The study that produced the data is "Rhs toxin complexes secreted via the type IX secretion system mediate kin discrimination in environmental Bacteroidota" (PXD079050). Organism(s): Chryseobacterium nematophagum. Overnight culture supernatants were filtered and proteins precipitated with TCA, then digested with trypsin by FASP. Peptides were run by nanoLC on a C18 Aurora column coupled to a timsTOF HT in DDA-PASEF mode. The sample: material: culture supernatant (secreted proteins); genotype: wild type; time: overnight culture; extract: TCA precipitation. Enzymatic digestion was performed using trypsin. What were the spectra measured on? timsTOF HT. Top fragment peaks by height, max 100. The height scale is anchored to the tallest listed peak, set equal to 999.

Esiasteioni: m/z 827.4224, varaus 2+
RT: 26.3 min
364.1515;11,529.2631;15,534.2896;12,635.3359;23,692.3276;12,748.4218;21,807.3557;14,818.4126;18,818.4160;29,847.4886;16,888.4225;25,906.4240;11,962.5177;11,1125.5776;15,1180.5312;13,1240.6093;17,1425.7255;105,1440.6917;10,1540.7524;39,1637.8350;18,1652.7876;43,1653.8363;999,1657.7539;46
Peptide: IDGKDYN(deam)VLTSDKGK [very high]
Formula: C71H116N18O27; Mass error: +2.7 ppm; Explained intensity: 88%; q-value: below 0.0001; Residues the ladder does not order: G3-K4, S11-K15
Fragment matches: b5+ = 529.2631 | y5+ = 534.2896 | y6+ = 635.3359 | b6+ = 692.3276 | y7+ = 748.4218 | b7+ = 807.3557 | p-H2O++ = 818.4160 | y8+ = 847.4886 | b8+ = 906.4240 | y9+ = 962.5177 | y10+ = 1125.5776 | y11+ = 1240.6093 | y13+ = 1425.7255 | y14+ = 1540.7524 | p+ = 1653.8363